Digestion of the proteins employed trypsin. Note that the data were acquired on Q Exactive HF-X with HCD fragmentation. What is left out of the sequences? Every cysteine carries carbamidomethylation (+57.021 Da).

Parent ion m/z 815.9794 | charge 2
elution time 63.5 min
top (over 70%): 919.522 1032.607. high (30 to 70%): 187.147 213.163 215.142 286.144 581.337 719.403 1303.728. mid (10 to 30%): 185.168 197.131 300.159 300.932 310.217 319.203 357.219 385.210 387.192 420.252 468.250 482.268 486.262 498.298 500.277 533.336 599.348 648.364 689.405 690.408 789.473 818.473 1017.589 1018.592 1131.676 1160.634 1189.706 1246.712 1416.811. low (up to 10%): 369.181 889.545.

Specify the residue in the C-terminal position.
K = lysine.

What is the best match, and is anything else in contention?
#1 LTIGDVITVADLTTAK - 99%

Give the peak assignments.
y(9) (919.522); y(10) (1032.607); y(13) (1303.728); b(2) (215.142); a(2) (187.147); y(7) (719.403); internal IGD (286.144); internal VI (213.163); b(6)-H2O (581.337); y(8) (818.473); internal VI-CO (185.168); b(3)-H2O (310.217); y(11) (1131.676); b(2)-H2O (197.131); b(5) (500.277); b(6) (599.348); y(4) (420.252); y(14) (1416.811); internal TIGD (387.192); y(5) (533.336); y(6) (648.364); y(12) (1246.712); b(5)-H2O (482.268); internal ADL (300.159); y(3) (319.203)

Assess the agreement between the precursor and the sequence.
Calculation gives m/z 815.9667, hence an error of +15.5 ppm.

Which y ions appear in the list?
y3, y4, y5, y6, y7, y8, y9, y10, y11, y12, y13 and y14.

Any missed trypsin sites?
Zero missed sites.